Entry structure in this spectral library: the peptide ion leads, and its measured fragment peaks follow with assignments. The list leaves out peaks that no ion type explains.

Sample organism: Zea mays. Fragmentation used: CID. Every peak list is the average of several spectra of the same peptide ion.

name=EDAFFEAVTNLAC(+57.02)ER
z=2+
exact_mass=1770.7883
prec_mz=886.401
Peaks
- mz 1309.601 intensity 20 <y11>
- mz 1162.535 intensity 42 <y10>
- mz 1033.496 intensity 60 <y9>
- mz 1010.431 intensity 8 <b9>
- mz 992.423 intensity 4 <b9-H2O>
- mz 962.461 intensity 52 <y8>
- mz 909.386 intensity 29 <b8>
- mz 881.393 intensity 8 <a8>
- mz 877.885 intensity 14 <precursor-H2O(2+) 13C>
- mz 877.382 intensity 9 <precursor-H2O(2+)>
- mz 863.391 intensity 100 <y7>
- mz 810.318 intensity 39 <b7>
- mz 792.308 intensity 16 <b7-H2O>
- mz 782.324 intensity 7 <a7>
- mz 762.344 intensity 40 <y6>
- mz 739.283 intensity 31 <b6>
- mz 728.841 intensity 7 <y12(2+)>
- mz 721.271 intensity 13 <b6-H2O>
- mz 711.290 intensity 8 <a6>
- mz 655.306 intensity 7 <y11(2+)>
- mz 648.303 intensity 20 <y5>
- mz 610.242 intensity 31 <b5>
- mz 592.226 intensity 18 <b5-H2O>
- mz 582.249 intensity 17 <a5>
- mz 535.221 intensity 36 <y4>
- mz 464.182 intensity 30 <y3>
- mz 463.175 intensity 28 <b4>
- mz 445.163 intensity 14 <b4-H2O>
- mz 435.179 intensity 17 <a4>
- mz 316.108 intensity 25 <b3>
END
Confidence: almost certain

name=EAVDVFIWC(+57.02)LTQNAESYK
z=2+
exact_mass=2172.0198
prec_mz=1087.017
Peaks
- mz 1512.705 intensity 13 <y12>
- mz 1400.618 intensity 46 <y11 13C>
- mz 1399.618 intensity 42 <y11>
- mz 1213.535 intensity 50 <y10>
- mz 1053.505 intensity 37 <y9>
- mz 960.470 intensity 30 <b8>
- mz 940.425 intensity 56 <y8>
- mz 839.377 intensity 39 <y7>
- mz 774.391 intensity 96 <b7>
- mz 756.383 intensity 25 <b7-H2O>
- mz 746.399 intensity 25 <a7>
- mz 711.321 intensity 46 <y6>
- mz 661.310 intensity 100 <b6>
- mz 643.300 intensity 25 <b6-H2O>
- mz 633.313 intensity 18 <a6>
- mz 597.279 intensity 19 <y5>
- mz 526.243 intensity 30 <y4>
- mz 514.243 intensity 59 <b5>
- mz 496.231 intensity 28 <b5-H2O>
- mz 486.246 intensity 25 <a5>
- mz 415.175 intensity 57 <b4>
- mz 397.200 intensity 29 <y3>
END
Confidence: almost certain

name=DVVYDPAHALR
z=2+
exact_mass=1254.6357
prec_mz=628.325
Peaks
- mz 1041.534 intensity 18 <y9>
- mz 942.465 intensity 54 <y8>
- mz 925.446 intensity 2 <y8-NH3>
- mz 779.404 intensity 39 <y7>
- mz 762.383 intensity 3 <y7-NH3>
- mz 664.378 intensity 100 <y6>
- mz 647.350 intensity 4 <y6-NH3>
- mz 567.327 intensity 7 <y5>
- mz 521.269 intensity 15 <y9(2+)>
- mz 496.291 intensity 7 <y4>
- mz 479.264 intensity 2 <y4-NH3>
- mz 477.226 intensity 3 <b4>
- mz 471.733 intensity 8 <y8(2+)>
- mz 390.202 intensity 4 <y7(2+)>
- mz 378.160 intensity 8 <internal VYD>
- mz 359.235 intensity 5 <y3>
- mz 332.694 intensity 6 <y6(2+)>
- mz 314.164 intensity 11 <b3>
- mz 263.134 intensity 2 <internal VY>
- mz 215.098 intensity 8 <b2>
- mz 187.105 intensity 5 <a2>
END
Confidence: almost certain

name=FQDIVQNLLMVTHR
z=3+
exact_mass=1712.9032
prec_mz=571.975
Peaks
- mz 1210.649 intensity 9 <y10>
- mz 1111.598 intensity 15 <y9>
- mz 983.532 intensity 28 <y8>
- mz 958.481 intensity 10 <b8>
- mz 941.458 intensity 11 <b8-NH3>
- mz 869.492 intensity 15 <y7>
- mz 845.407 intensity 32 <b7>
- mz 828.389 intensity 8 <b7-NH3>
- mz 783.914 intensity 12 <y13(2+)>
- mz 756.408 intensity 95 <y6>
- mz 731.370 intensity 16 <b6>
- mz 719.888 intensity 30 <y12(2+)>
- mz 662.375 intensity 12 <y11(2+)>
- mz 643.325 intensity 100 <y5>
- mz 605.833 intensity 18 <y10(2+)>
- mz 603.308 intensity 18 <b5>
- mz 547.291 intensity 10 <y9-H2O(2+)>
- mz 512.286 intensity 64 <y4>
- mz 469.269 intensity 13 <internal QNLL>
- mz 413.221 intensity 22 <y3>
- mz 391.153 intensity 16 <b3>
- mz 276.127 intensity 14 <b2>
END
Confidence: almost certain

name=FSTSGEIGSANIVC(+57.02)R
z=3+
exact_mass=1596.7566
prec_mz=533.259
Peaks
- mz 876.422 intensity 65 <y8>
- mz 859.401 intensity 14 <y8-NH3>
- mz 848.365 intensity 19 <b9-H2O>
- mz 819.404 intensity 22 <y7>
- mz 802.373 intensity 14 <y7-NH3>
- mz 733.380 intensity 23 <y6 13C>
- mz 732.368 intensity 44 <y6>
- mz 717.334 intensity 13 <y14-NH3(2+)>
- mz 661.336 intensity 100 <y5>
- mz 609.249 intensity 23 <b6>
- mz 547.292 intensity 62 <y4>
- mz 434.211 intensity 60 <y3>
END
Confidence: almost certain